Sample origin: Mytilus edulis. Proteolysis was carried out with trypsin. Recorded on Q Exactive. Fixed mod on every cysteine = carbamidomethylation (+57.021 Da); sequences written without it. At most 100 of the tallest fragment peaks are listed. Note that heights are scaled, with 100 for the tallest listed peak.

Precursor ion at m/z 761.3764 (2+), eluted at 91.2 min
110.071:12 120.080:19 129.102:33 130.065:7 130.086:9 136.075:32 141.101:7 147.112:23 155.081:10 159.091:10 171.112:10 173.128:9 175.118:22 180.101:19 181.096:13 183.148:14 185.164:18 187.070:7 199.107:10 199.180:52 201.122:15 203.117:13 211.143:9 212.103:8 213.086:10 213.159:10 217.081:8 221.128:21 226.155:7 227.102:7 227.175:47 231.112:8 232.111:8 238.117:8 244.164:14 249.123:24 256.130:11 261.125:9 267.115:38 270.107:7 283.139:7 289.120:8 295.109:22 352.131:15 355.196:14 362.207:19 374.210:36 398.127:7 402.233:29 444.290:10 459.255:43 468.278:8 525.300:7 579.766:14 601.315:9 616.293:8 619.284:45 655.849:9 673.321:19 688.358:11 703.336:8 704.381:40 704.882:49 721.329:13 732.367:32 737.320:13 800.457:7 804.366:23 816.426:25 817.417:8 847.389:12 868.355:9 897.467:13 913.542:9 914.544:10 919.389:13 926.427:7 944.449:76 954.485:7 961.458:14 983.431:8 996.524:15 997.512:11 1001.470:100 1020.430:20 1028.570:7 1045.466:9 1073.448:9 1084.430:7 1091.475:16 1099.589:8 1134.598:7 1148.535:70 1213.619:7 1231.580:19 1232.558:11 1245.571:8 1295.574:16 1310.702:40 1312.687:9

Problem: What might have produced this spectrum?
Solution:
- LIM[Oxidation]FGPDICGPGTK (0.99)

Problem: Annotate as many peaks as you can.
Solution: y1 = 147.112, y4 = 402.233, y5 = 459.255, y6 = 619.284, y7 = 732.367, y8 = 847.389, y9 = 944.449, y10 = 1001.470, y11 = 1148.535, y12 = 1295.574, b2 = 227.175, b3 = 374.210, y1-18 = 129.102, y1-17 = 130.086, y12-64 = 1231.580, a2 = 199.180, internal GPG = 212.103, internal PGT-18 = 238.117, internal PGT = 256.130, internal GPD = 270.107, internal M[Oxidation]FG = 352.131, immonium F = 120.080

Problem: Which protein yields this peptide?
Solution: Calreticulin (MEDL_18512, A0A8S3R7D4), residues 129 to 142; it is shared, with other genes numbering 1.

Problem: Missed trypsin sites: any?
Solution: Missed sites: 0.

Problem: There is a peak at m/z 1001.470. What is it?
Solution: The peak at m/z 1001.470 is y10: the last 10 residues (GPDICGPGTK), charge 1+.

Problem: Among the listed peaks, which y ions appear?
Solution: y1, y4, y5, y6, y7, y8, y9, y10, y11 and y12.